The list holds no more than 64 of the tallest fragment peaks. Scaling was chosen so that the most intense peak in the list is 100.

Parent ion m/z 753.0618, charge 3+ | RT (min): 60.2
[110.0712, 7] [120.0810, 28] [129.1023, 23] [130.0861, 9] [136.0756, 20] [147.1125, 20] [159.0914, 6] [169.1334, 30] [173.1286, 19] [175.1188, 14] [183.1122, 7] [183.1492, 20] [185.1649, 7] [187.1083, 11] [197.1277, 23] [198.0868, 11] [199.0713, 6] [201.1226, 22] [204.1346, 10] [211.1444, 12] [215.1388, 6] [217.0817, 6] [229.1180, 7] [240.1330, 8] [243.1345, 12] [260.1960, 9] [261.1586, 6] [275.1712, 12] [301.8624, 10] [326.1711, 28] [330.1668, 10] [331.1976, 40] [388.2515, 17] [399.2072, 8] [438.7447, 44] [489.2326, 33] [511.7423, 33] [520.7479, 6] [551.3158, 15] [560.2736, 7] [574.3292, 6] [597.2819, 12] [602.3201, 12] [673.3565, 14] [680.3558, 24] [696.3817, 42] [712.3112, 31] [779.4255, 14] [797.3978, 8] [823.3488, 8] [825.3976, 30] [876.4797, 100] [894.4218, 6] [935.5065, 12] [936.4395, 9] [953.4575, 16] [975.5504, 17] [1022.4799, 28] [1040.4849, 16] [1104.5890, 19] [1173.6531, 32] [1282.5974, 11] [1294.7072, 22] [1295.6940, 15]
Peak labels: 147.1125 y1 | 204.1346 y2 | 275.1712 y3 | 388.2515 y4 | 551.3158 y5 | 680.3558 y6 | 779.4255 y7 | 876.4797 y8 | 438.7447 y8++ | 975.5504 y9 | 1104.5890 y10 | 597.2819 b5 | 712.3112 b6 | 825.3976 b7 | 953.4575 b8 | 1040.4849 b9 | 520.7479 b9++ | 1282.5974 b11 | 129.1023 y1-H2O | 130.0861 y1-NH3 | 187.1083 y2-NH3 | 936.4395 b8-NH3 | 1022.4799 b9-H2O | 511.7423 b9-H2O++ | 197.1277 a2 | 326.1711 a3 | 797.3978 a7 | 173.1286 int SI-CO | 183.1122 int SI-H2O | 201.1226 int SI | 215.1388 int LE-CO | 229.1180 int DI | 243.1345 int LE | 330.1668 int SIE | 489.2326 int PVEY | 602.3201 int PVEYI | 673.3565 int PVEYIA | 136.0756 Y immonium
Peptide call: (pyro)-QLEKDDIQSIEVPVEYIAGK
Estimated confidence: very strong
Competing matches: none close
Chemical formula: C101H161N23O35
Theoretical neutral mass: 2256.1525 Da
Cleavages seen: 15 of 19
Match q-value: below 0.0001
Observed mass: 2256.164 Da

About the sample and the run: Protein cleavage by trypsin. Instrument and fragmentation method: Q Exactive, HCD.